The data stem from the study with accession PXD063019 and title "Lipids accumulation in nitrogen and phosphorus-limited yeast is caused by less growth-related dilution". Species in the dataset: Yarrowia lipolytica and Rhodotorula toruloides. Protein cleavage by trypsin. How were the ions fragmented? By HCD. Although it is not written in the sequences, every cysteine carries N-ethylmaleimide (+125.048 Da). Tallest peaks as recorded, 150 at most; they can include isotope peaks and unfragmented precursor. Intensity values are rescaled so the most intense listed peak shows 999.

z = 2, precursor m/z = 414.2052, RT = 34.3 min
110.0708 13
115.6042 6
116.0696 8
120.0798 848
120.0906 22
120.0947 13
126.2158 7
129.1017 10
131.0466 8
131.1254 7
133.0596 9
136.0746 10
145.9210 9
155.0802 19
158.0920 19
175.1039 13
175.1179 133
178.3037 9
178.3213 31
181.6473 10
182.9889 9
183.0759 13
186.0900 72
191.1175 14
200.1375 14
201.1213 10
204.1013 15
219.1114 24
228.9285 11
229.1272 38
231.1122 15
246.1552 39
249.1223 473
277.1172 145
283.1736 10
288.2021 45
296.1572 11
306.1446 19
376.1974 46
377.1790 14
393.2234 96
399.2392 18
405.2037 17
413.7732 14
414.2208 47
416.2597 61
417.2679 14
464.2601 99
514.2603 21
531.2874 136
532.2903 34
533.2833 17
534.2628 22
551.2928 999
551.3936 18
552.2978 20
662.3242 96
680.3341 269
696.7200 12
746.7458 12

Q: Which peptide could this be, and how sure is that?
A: FESAFAR (almost certain, 99%)

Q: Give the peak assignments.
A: {"175.1179": "y_1", "246.1552": "y_2", "393.2234": "y_3", "464.2601": "y_4", "551.2928": "y_5", "680.3341": "y_6", "277.1172": "b_2", "158.0920": "y_1-NH3", "229.1272": "y_2-NH3", "376.1974": "y_3-NH3", "533.2833": "y_5-H2O", "534.2628": "y_5-NH3", "662.3242": "y_6-H2O", "249.1223": "a_2", "405.2037": "parent-H2O(2+)", "191.1175": "AF-CO internal", "219.1114": "AF internal", "306.1446": "SAF internal", "377.1790": "SAFA internal", "120.0798": "immonium F", "552.2978": "y_5 isotope"}

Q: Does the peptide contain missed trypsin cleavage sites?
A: Missed cleavages: none.

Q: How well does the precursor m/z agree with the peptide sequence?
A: Taking 414.2060 as the calculated m/z, the error equals -1.8 ppm.